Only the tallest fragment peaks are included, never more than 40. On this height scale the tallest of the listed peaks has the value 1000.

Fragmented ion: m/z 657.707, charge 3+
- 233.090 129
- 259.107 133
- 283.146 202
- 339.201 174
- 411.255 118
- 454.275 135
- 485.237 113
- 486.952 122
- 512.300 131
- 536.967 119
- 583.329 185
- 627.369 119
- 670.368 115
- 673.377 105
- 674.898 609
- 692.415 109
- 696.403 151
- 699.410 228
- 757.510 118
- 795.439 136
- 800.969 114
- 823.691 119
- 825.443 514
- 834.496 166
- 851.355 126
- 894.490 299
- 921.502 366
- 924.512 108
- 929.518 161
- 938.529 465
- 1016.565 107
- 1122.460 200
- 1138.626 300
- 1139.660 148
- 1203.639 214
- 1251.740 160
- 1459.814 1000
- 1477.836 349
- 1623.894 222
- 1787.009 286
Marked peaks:
1459.814 y13-NH3
674.898 y12^2+
825.443 y7
938.529 y8
921.502 y8-NH3
1138.626 y10
1787.009 y15
1623.894 y14
583.329 y5
339.201 QPL internal
929.518 y16^2+
1251.740 y11
696.403 y6
454.275 y4
1016.565 b9-NH3
ID: IAYFQPLSILEIEAVHK - 99%
Elemental formula: C94H147N21O25
Monoisotopic mass: 1970.0877 Da
Explained intensity: 56%
Bonds covered: 11 of 16
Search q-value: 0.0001
Taxon: Flavobacterium johnsoniae

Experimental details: Sample source (organism): Flavobacterium johnsoniae. Digestion: trypsin. The measurements were made on timsTOF Pro.